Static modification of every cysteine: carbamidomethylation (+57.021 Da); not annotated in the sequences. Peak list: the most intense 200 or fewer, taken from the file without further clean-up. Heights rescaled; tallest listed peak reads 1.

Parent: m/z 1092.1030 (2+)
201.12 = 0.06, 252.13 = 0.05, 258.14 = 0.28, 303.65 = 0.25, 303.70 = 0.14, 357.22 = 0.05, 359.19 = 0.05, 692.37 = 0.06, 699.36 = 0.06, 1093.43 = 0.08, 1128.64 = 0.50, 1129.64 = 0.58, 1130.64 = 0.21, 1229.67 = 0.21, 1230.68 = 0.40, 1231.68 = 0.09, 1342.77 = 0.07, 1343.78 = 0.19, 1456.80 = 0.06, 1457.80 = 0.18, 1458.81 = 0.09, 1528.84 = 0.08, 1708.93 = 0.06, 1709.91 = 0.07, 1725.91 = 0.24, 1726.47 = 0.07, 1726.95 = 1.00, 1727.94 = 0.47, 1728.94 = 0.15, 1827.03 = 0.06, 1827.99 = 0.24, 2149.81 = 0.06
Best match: TGVVTPTANLTPVQLAGTTVSR [90%]
Formula: C94H163N27O32
Monoisotopic mass: 2182.1957 Da
Mass error: -2.0 ppm
Bond coverage: 6 of 21
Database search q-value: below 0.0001
Protein match: DNA ligase (ligA, Q8DT49)
Position in protein: 322-343
Organism: Streptococcus mutans
Order not fixed by the main ion series: T1-V3, T5-A8, P12-R22
Fragment matches: y11 at 1128.64, y12 at 1229.67, y13 at 1342.77, y14 at 1456.80, y18 at 1827.03, b3 at 258.14, b4 at 357.22, y17-NH3 at 1708.93, int(GTTV) at 359.19, y11 iso1 at 1129.64, y11 iso2 at 1130.64

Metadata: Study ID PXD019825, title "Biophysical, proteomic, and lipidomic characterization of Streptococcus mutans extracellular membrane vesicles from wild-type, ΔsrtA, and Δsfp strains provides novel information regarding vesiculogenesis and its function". Material from Streptococcus mutans serotype C was analysed. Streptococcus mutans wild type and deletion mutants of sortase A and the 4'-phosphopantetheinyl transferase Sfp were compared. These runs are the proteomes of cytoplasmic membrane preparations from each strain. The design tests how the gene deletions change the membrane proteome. Sample conditions: material: cytoplasmic membrane; medium: Terleckyj defined medium; genotype: wild type. Protease for the digest: trypsin. The experiment used Q Exactive HF as its mass spectrometer.